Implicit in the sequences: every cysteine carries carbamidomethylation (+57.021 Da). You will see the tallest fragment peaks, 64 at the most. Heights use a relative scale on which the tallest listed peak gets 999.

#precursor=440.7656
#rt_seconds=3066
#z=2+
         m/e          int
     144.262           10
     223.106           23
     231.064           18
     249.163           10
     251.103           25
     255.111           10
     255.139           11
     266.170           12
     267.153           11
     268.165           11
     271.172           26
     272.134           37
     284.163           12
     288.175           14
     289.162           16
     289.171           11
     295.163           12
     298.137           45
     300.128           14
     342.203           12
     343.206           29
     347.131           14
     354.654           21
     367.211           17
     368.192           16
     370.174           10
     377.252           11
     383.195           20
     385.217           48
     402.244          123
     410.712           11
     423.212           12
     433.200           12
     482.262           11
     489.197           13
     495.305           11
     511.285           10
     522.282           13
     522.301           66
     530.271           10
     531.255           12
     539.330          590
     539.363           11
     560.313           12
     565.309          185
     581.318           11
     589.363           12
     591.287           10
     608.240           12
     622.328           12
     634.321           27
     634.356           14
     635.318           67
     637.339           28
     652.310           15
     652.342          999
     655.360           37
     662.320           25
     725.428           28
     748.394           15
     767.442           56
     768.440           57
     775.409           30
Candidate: IIDPVAPR (70%)
Observed mass: 879.517 Da
Labelled peaks:
  343.206 y3
  539.330 y5
  767.442 y7
  342.203 b3
  522.301 y5-17
  637.339 y6-17
  268.165 internal-PVA
  383.195 internal-DPVA

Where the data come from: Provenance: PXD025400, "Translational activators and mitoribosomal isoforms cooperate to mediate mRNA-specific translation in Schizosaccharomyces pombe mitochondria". The biological source of the sample is Schizosaccharomyces pombe 927. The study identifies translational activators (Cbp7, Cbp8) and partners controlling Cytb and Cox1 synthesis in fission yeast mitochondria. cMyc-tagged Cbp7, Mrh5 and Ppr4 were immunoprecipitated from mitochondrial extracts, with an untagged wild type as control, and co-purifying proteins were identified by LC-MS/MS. The sample: material: mitochondria; extract: anti-cMyc immunoprecipitate. Protease: trypsin. Instrument for these spectra: timsTOF Pro.